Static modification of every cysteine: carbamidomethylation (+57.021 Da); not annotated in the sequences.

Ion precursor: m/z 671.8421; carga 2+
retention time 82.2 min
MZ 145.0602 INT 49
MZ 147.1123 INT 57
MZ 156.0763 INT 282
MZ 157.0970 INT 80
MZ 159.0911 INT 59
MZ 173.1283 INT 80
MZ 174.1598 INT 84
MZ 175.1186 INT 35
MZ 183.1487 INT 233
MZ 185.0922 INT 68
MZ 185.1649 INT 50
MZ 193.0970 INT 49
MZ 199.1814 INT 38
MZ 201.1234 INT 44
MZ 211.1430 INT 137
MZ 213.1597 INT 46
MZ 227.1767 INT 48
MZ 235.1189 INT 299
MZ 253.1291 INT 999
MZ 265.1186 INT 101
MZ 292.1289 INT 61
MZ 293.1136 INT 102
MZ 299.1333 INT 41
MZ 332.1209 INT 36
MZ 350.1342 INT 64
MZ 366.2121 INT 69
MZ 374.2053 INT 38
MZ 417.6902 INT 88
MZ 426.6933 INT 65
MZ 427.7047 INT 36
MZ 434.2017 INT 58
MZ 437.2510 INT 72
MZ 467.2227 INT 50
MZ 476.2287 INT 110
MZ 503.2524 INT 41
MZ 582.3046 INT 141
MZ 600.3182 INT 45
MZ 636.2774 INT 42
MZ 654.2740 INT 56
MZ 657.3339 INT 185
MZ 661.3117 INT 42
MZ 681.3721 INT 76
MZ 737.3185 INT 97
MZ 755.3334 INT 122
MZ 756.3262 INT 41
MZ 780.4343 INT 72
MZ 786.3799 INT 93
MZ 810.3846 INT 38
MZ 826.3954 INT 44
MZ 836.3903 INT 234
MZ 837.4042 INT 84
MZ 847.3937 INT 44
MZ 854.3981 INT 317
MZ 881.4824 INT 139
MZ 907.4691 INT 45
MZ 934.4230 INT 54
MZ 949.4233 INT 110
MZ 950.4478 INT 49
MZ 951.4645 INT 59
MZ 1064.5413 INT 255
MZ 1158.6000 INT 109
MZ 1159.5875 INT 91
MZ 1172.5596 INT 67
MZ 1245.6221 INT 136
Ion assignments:
y1	175.12
y4	582.30
y5	681.37
y6	780.43
y7	881.48
y10	1158.60
y11	1245.62
b2	185.09
b4	299.13
a2	157.10
Possible identities:
* PSGGYTVVPFYR	strong, 90%
Modified residues: none; Formula: C64H91N15O17; Cleavages seen: 8 of 11; Observed mass: 1341.670 Da; Order taken from the database: P9-Y11

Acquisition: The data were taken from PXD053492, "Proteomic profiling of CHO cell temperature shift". Sampled organism(s): Cricetulus griseus. Conditions of this sample: strain: CHO-K1 (monoclonal antibody producing); material: cells; medium: SFM-II; treatment: 37 °C (no shift). Proteins were proteolysed with trypsin. How were the spectra acquired? On Orbitrap Eclipse, using HCD.